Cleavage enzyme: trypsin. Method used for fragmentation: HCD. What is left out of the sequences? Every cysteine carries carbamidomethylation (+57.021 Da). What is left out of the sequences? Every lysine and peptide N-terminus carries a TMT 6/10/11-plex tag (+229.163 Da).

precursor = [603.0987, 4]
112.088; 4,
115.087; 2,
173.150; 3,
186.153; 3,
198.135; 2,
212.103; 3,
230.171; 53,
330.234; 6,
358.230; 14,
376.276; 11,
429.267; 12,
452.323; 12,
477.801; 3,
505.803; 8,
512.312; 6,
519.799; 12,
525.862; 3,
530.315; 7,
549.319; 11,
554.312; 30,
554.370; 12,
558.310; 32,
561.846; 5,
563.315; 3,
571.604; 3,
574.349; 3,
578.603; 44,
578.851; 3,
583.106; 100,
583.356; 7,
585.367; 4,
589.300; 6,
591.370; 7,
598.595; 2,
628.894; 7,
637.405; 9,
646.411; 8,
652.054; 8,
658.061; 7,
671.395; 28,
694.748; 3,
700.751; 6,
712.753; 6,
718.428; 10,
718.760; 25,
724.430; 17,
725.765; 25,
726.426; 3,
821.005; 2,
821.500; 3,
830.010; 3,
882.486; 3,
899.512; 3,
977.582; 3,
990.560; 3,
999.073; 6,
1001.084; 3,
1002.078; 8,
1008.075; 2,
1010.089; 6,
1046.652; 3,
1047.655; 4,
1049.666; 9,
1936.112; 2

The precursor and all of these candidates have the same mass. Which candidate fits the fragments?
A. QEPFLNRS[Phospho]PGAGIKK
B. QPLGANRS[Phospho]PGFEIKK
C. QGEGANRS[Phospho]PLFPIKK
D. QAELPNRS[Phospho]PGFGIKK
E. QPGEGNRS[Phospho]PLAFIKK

The answer is D.

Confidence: firm
Peaks accounted for:
* 112.088 = imm. R-NH3
* 230.171 = tag ion
* 330.234 = a1
* 358.230 = b1
* 376.276 = y1
* 429.267 = b2
* 452.323 = y4 2+
* 519.799 = b7 2+
* 525.862 = y5 2+
* 530.315 = a3
* 554.312 = b8-H3PO4 2+
* 554.370 = y6 2+
* 558.310 = b3
* 578.603 = precursor-H3PO4 4+
* 578.851 = precursor-H3PO4 4+ isotope
* 598.595 = precursor-H2O 4+
* 637.405 = y8-H3PO4 2+
* 671.395 = b4
* 821.005 = y11-H3PO4 2+
* 821.500 = y11-H3PO4 2+ isotope
* 882.486 = b6
* 977.582 = y14-H3PO4 2+
* 1936.112 = b14-H3PO4